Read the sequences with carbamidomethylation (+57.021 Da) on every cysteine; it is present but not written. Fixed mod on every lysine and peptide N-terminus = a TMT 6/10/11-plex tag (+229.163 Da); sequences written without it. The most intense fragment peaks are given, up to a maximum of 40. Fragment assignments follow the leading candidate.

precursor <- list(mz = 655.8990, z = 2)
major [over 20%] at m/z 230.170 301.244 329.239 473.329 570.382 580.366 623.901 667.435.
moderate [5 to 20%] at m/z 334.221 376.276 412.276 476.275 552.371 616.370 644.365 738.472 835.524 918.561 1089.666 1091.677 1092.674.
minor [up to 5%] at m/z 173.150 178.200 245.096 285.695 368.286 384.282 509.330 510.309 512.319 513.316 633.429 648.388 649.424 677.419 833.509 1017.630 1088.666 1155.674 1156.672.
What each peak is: y1 +K 376.276, y2 +P 473.329, y3 +P 570.382, y4 +P 667.435, y4^2+ 334.221, y5 +A 738.472, y6 +P 835.524, b1 +V 329.239, b2 +M[Oxidation] 476.275, b4 +PA 644.365, y3-18 552.371, y4-18 649.424, y7-64 918.561, b2-64 412.276, b3-64 509.330, b4-64 580.366, b5-64 677.419, a1 301.244, a4 616.370, prec-64^2+ 623.901, int(M[Oxidation]P) 245.096, intact tag 230.170
Best match: VM[Oxidation]PAPPPK (99%)
Theoretical neutral mass: 1309.7834 Da | Share of listed intensity explained: 87% | Bond coverage: 7 of 7 | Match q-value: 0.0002 | From protein: Eukaryotic translation initiation factor 4B (Eif4b, Q8BGD9) | Protein's organism: Mus musculus | Neutral mass: 1309.783 Da | Order not fixed by the main ion series: none

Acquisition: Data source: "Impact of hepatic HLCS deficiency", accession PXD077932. Sample organism: Mus musculus. Experimental condition: run type: fraction series; material: liver; genotype: Hlcs floxed; time: 24 h fasted; tmt mix: eGFP-injected control and iCre-injected Hlcs liver knockout; fraction: 5. Cleaved with trypsin. MS instrument: Orbitrap Fusion Lumos | fragmentation: HCD.